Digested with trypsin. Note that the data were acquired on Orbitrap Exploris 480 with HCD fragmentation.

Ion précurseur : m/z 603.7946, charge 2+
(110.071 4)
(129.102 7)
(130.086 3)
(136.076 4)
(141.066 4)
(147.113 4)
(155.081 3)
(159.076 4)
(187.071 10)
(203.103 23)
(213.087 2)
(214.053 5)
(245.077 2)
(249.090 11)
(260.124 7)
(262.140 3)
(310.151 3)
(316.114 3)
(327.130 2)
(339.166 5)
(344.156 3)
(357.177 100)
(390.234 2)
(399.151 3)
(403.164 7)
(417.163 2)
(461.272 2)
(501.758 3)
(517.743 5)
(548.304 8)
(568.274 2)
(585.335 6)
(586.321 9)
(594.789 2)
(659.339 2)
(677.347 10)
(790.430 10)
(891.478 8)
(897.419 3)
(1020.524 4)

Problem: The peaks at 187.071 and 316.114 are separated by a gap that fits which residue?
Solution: Spacing 129.043 -> glutamate (E), residue mass 129.043.

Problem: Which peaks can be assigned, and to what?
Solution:
mz,ion
147.113,y_1 +K
262.140,y_2 +D
390.234,y_3 +K
461.272,y_4 +A
548.304,y_5 +S
677.347,y_6 +E
790.430,y_7 +L
891.478,y_8 +T
1020.524,y_9 +E
568.274,y_10++ +D
187.071,b_2 +AD
316.114,b_3 +E
417.163,b_4 +T
129.102,y_1-H2O
130.086,y_1-NH3
659.339,y_6-H2O
501.758,y_9-H2O++
399.151,b_4-H2O
159.076,a_2
594.789,parent-H2O++

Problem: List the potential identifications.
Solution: ADETLESAKDK, 99%